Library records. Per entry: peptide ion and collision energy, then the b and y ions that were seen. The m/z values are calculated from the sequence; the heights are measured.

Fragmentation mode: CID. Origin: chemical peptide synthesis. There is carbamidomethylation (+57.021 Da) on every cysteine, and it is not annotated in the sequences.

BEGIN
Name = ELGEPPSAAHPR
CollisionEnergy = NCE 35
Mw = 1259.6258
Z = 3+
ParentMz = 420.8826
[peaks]
175.119 / 1.1% y1; 205.119 / 0.7% y3^2+; 240.638 / 1.2% y4^2+; 243.134 / 3.2% b2
272.172 / 8.3% y2; 276.156 / 1.7% y5^2+; 300.155 / 0.3% b3; 319.672 / 10.8% y6^2+
368.198 / 100.0% y7^2+; 409.231 / 21.8% y3; 416.725 / 0.4% y8^2+; 429.198 / 1.2% b4
480.268 / 6.0% y4; 481.246 / 3.8% y9^2+; 495.238 / 0.2% b10^2+; 509.757 / 19.6% y10^2+
526.251 / 0.1% b5; 551.305 / 6.5% y5; 566.299 / 0.8% y11^2+; 623.304 / 0.1% b6
638.337 / 21.9% y6; 710.336 / 0.1% b7; 735.390 / 25.0% y7; 781.373 / 0.1% b8
832.442 / 0.1% y8; 852.410 / 0.1% b9
END

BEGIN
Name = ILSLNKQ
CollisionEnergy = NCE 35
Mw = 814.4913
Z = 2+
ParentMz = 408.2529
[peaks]
147.076 / 2.7% y1; 227.175 / 31.7% b2; 275.171 / 0.5% y2; 295.169 / 0.9% y5^2+
314.207 / 3.6% b3; 335.218 / 0.3% b6^2+; 351.711 / 7.1% y6^2+; 389.214 / 4.6% y3
427.292 / 0.5% b4; 502.298 / 4.4% y4; 541.334 / 0.7% b5; 589.330 / 100.0% y5
669.429 / 5.3% b6; 702.414 / 4.5% y6
END

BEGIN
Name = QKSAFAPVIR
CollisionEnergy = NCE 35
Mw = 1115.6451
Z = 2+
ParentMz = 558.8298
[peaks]
175.119 / 10.3% y1; 257.161 / 6.7% b2; 278.184 / 1.0% y5^2+; 288.203 / 7.2% y2
317.171 / 1.3% b6^2+; 344.193 / 7.3% b3; 365.698 / 1.1% b7^2+; 387.237 / 16.2% y7^2+
387.271 / 16.2% y3; 415.230 / 8.4% b4; 415.232 / 8.4% b8^2+; 484.324 / 46.2% y4
494.801 / 14.9% y9^2+; 555.361 / 11.8% y5; 562.298 / 0.4% b5; 633.336 / 4.9% b6
702.430 / 34.8% y6; 730.388 / 2.0% b7; 773.467 / 23.8% y7; 829.457 / 3.6% b8
860.499 / 100.0% y8; 942.541 / 7.3% b9; 988.594 / 9.0% y9
END

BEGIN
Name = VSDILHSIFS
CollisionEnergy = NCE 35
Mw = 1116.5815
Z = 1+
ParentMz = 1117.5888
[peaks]
366.202 / 0.1% y3; 415.219 / 1.9% b4; 453.234 / 0.4% y4; 528.303 / 2.1% b5
590.293 / 18.3% y5; 665.362 / 34.6% b6; 703.377 / 5.6% y6; 752.394 / 38.2% b7
816.461 / 5.1% y7; 865.478 / 79.1% b8; 931.488 / 2.2% y8; 1012.546 / 100.0% b9
1018.520 / 0.6% y9
END

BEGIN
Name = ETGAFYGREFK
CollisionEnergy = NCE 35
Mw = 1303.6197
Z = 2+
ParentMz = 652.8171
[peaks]
231.098 / 4.6% b2; 288.119 / 5.0% b3; 294.181 / 62.0% y2; 318.677 / 0.1% y5^2+
359.156 / 6.2% b4; 400.208 / 3.3% y6^2+; 423.224 / 2.0% y3; 441.709 / 0.4% b8^2+
473.743 / 21.2% y7^2+; 506.225 / 10.9% b5; 506.230 / 10.9% b9^2+; 509.261 / 9.4% y8^2+
537.772 / 80.2% y9^2+; 579.325 / 13.4% y4; 579.764 / 13.4% b10^2+; 588.296 / 97.7% y10^2+
636.346 / 78.5% y5; 669.288 / 3.4% b6; 726.309 / 0.2% b7; 799.410 / 97.0% y6
882.410 / 9.5% b8; 946.478 / 66.3% y7; 1011.453 / 100.0% b9; 1017.515 / 6.9% y8
1074.537 / 21.3% y9; 1158.521 / 36.5% b10; 1175.584 / 1.5% y10
END

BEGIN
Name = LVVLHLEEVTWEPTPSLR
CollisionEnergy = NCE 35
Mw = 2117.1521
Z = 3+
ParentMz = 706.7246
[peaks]
213.160 / 0.6% b2; 236.648 / 1.1% y4^2+; 287.171 / 0.3% y5^2+; 288.203 / 3.7% y2
312.228 / 0.8% b3; 335.698 / 13.7% y6^2+; 338.231 / 0.2% b6^2+; 375.235 / 0.7% y3
400.219 / 2.1% y7^2+; 402.753 / 0.3% b7^2+; 425.312 / 0.3% b4; 467.274 / 0.8% b8^2+
472.288 / 9.2% y4; 493.259 / 7.3% y8^2+; 516.808 / 3.1% b9^2+; 543.783 / 4.6% y9^2+
562.371 / 1.5% b5; 567.332 / 10.4% b10^2+; 573.336 / 3.5% y5; 593.317 / 4.6% y10^2+
657.838 / 0.8% y11^2+; 660.372 / 13.0% b11^2+; 670.388 / 100.0% y6; 675.455 / 9.3% b6
722.359 / 1.1% y12^2+; 724.893 / 45.8% b12^2+; 773.419 / 3.0% b13^2+; 778.901 / 0.9% y13^2+
799.431 / 22.0% y7; 804.498 / 1.1% b7; 823.943 / 7.3% b14^2+; 847.431 / 1.3% y14^2+
872.469 / 0.9% b15^2+; 903.973 / 0.6% y15^2+; 915.985 / 0.7% b16^2+; 933.540 / 4.5% b8
953.507 / 3.4% y16^2+; 972.527 / 0.8% b17^2+; 985.510 / 6.6% y8; 1032.609 / 15.8% b9
1086.558 / 2.7% y9; 1133.656 / 9.5% b10; 1314.669 / 0.5% y11; 1319.736 / 1.9% b11
1448.778 / 6.7% b12
END

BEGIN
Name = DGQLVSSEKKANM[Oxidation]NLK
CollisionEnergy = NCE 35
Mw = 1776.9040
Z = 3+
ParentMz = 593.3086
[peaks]
173.056 / 1.0% b2; 260.197 / 0.6% y2; 261.141 / 0.2% y4^2+; 301.114 / 16.4% b3
318.163 / 0.1% y5^2+; 353.681 / 1.0% y6^2+; 374.240 / 0.4% y3; 414.198 / 13.1% b4
417.729 / 2.2% y7^2+; 481.776 / 10.4% y8^2+; 513.267 / 5.9% b5; 521.275 / 1.0% y4
546.298 / 2.1% y9^2+; 572.304 / 27.2% b11^2+; 589.814 / 0.2% y10^2+; 600.299 / 0.7% b6
629.325 / 0.6% b12^2+; 633.330 / 51.1% y11^2+; 635.318 / 3.5% y5; 682.864 / 59.3% y12^2+
706.355 / 5.5% y6; 739.406 / 100.0% y13^2+; 759.865 / 1.5% b14^2+; 803.435 / 6.1% y14^2+
816.373 / 4.7% b8; 816.406 / 4.7% b15^2+; 831.946 / 1.2% y15^2+; 834.450 / 3.1% y7
944.468 / 0.5% b9; 962.545 / 0.5% y8; 1072.563 / 0.3% b10; 1091.588 / 0.1% y9
1143.600 / 0.1% b11; 1257.643 / 0.1% b12; 1265.652 / 0.1% y11; 1404.679 / 0.1% b13
END

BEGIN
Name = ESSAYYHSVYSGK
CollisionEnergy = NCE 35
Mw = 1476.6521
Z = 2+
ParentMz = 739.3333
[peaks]
217.082 / 0.5% b2; 291.166 / 15.3% y3; 304.114 / 3.0% b3; 375.151 / 2.9% b4
389.198 / 2.1% y7^2+; 454.230 / 26.8% y4; 463.188 / 0.8% b8^2+; 470.730 / 2.2% y8^2+
538.214 / 6.0% b5; 552.261 / 15.9% y9^2+; 553.298 / 12.8% y5; 587.780 / 9.2% y10^2+
594.254 / 0.8% b10^2+; 631.296 / 48.9% y11^2+; 637.770 / 17.2% b11^2+; 640.330 / 61.3% y6
666.281 / 5.4% b12^2+; 674.812 / 34.7% y12^2+; 701.278 / 5.1% b6; 777.389 / 90.8% y7
838.337 / 24.9% b7; 925.369 / 6.8% b8; 940.452 / 100.0% y8; 1024.437 / 15.8% b9
1103.516 / 49.0% y9; 1174.553 / 11.0% y10; 1187.500 / 17.3% b10; 1261.585 / 7.5% y11
1274.532 / 7.7% b11; 1331.554 / 8.3% b12
END

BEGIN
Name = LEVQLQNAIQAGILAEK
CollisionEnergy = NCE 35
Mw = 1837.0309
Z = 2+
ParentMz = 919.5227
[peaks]
276.155 / 3.9% y2; 342.202 / 5.7% b3; 347.193 / 14.9% y3; 415.243 / 2.4% y8^2+
460.277 / 32.6% y4; 470.261 / 9.7% b4; 507.303 / 2.2% y10^2+; 564.325 / 1.5% y11^2+
573.361 / 12.8% y5; 583.345 / 15.1% b5; 628.354 / 7.2% y12^2+; 630.382 / 34.9% y6
684.896 / 14.0% y13^2+; 701.419 / 44.5% y7; 711.404 / 13.6% b6; 748.925 / 13.2% y14^2+
798.459 / 36.5% y15^2+; 825.446 / 17.8% b7; 829.478 / 100.0% y8; 862.981 / 14.5% y16^2+
896.484 / 47.5% b8; 942.562 / 44.8% y9; 1009.568 / 45.1% b9; 1013.599 / 33.1% y10
1127.642 / 67.4% y11; 1137.626 / 26.0% b10; 1208.663 / 25.0% b11; 1255.700 / 48.6% y12
1265.685 / 8.4% b12; 1368.785 / 32.9% y13; 1378.769 / 47.3% b13; 1491.853 / 14.7% b14
1496.843 / 8.4% y14; 1562.890 / 13.1% b15; 1595.911 / 6.6% y15; 1691.933 / 6.3% b16
1724.954 / 0.3% y16
END

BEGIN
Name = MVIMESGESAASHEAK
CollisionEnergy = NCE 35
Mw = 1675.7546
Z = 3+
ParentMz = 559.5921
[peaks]
218.150 / 0.7% y2; 231.116 / 11.7% b2; 286.145 / 0.2% y5^2+; 321.664 / 0.2% y6^2+
344.200 / 3.3% b3; 347.193 / 0.3% y3; 400.698 / 0.5% y8^2+; 465.220 / 0.2% y9^2+
475.241 / 1.5% b4; 484.251 / 1.1% y4; 493.731 / 2.2% y10^2+; 537.247 / 3.7% y11^2+
571.283 / 0.9% y5; 601.768 / 8.0% y12^2+; 604.283 / 0.8% b5; 642.321 / 1.1% y6
665.792 / 0.2% b13^2+; 667.288 / 25.4% y13^2+; 691.315 / 0.5% b6; 713.358 / 0.6% y7
723.830 / 100.0% y14^2+; 730.313 / 1.9% b14^2+; 748.337 / 0.1% b7; 765.832 / 0.4% b15^2+
773.364 / 12.3% y15^2+; 800.390 / 0.5% y8; 877.379 / 0.2% b8; 929.432 / 0.1% y9
964.411 / 0.1% b9; 986.454 / 0.2% y10; 1073.486 / 0.1% y11; 1202.528 / 0.1% y12
END

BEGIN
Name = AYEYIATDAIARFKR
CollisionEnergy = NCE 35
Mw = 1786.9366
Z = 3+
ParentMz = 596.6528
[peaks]
175.119 / 0.8% y1; 235.108 / 12.6% b2; 303.214 / 0.5% y2; 303.695 / 0.5% y4^2+
339.214 / 0.8% y5^2+; 364.150 / 6.7% b3; 395.756 / 1.2% y6^2+; 431.275 / 9.5% y7^2+
450.282 / 0.6% y3; 488.788 / 4.9% y8^2+; 527.214 / 7.2% b4; 539.312 / 22.1% y9^2+
574.830 / 60.4% y10^2+; 606.383 / 0.3% y4; 631.372 / 33.7% y11^2+; 640.298 / 6.9% b5
669.838 / 0.4% b12^2+; 677.421 / 0.4% y5; 711.335 / 2.8% b6; 712.904 / 52.4% y12^2+
743.372 / 0.5% b13^2+; 777.425 / 100.0% y13^2+; 790.505 / 0.2% y6; 807.420 / 0.8% b14^2+
812.383 / 0.9% b7; 858.957 / 4.5% y14^2+; 861.542 / 0.7% y7; 927.409 / 1.4% b8
976.569 / 0.2% y8; 998.447 / 0.2% b9; 1077.616 / 0.1% y9; 1111.531 / 0.1% b10
1148.653 / 0.1% y10; 1182.568 / 0.1% b11; 1338.669 / 0.1% b12; 1485.737 / 0.1% b13
END